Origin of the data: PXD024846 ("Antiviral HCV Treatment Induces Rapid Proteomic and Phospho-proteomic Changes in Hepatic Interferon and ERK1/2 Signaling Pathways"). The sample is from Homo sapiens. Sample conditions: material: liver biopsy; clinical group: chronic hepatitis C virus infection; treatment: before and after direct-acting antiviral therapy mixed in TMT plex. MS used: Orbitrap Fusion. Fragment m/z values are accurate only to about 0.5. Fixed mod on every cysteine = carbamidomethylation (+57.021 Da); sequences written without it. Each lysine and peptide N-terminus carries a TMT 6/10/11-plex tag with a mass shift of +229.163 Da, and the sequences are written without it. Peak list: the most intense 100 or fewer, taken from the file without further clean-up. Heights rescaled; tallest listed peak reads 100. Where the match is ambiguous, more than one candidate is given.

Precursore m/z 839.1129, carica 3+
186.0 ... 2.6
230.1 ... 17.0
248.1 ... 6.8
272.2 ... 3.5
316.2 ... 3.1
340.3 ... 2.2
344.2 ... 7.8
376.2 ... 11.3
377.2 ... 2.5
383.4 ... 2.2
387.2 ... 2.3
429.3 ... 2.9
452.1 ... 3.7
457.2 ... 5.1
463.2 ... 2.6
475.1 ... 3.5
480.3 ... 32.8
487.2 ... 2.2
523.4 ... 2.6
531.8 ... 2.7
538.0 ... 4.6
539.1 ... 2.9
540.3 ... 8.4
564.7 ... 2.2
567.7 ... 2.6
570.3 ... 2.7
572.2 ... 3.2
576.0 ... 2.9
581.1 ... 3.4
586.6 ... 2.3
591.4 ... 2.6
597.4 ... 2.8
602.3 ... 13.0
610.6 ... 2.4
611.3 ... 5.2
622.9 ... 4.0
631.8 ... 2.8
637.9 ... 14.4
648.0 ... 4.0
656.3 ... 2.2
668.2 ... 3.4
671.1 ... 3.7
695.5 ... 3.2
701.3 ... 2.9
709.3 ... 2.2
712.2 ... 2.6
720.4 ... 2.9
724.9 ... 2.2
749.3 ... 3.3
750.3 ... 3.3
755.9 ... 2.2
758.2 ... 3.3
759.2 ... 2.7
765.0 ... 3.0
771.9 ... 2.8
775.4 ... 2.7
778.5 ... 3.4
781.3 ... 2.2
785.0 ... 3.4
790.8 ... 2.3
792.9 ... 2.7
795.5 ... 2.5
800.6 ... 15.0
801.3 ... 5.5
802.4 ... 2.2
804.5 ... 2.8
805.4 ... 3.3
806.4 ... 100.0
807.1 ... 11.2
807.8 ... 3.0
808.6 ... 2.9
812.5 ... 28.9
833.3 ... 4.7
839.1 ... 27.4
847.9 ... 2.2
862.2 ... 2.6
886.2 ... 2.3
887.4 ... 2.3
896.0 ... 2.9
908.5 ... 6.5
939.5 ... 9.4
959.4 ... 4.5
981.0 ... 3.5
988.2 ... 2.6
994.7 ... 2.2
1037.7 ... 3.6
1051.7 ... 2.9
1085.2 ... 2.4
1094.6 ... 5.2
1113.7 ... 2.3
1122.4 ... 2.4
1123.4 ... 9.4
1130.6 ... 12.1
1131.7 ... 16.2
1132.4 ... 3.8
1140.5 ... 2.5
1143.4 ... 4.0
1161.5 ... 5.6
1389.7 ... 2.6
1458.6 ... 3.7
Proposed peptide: NLTS[Phospho]SSLNDISDKPEK
Conf.: 55%
Other possibilities: NLT[Phospho]SSSLNDISDKPEK 20%; NLTSS[Phospho]SLNDISDKPEK 20%
Protein match: Electrogenic sodium bicarbonate cotransporter 1 (SLC4A4, Q9Y6R1)
Location: 252-267
Peak identities (first sequence): a1 = 316.2; b1 = 344.2; y1 = 376.2; y1 13C = 377.2; a2 = 429.3; b2 = 457.2; y4²⁺ = 480.3; b3-H2O = 540.3; y3 = 602.3; y7²⁺ = 637.9; y8²⁺ = 695.5; b6-H3PO4 = 801.3; b6-H3PO4 13C = 802.4; precursor-H3PO4³⁺ = 806.4; b5 = 812.5; y12²⁺ = 896.0; b13-H3PO4²⁺ = 908.5; y4 = 959.4; y6 = 1161.5; y8 = 1389.7; b12-H3PO4 = 1458.6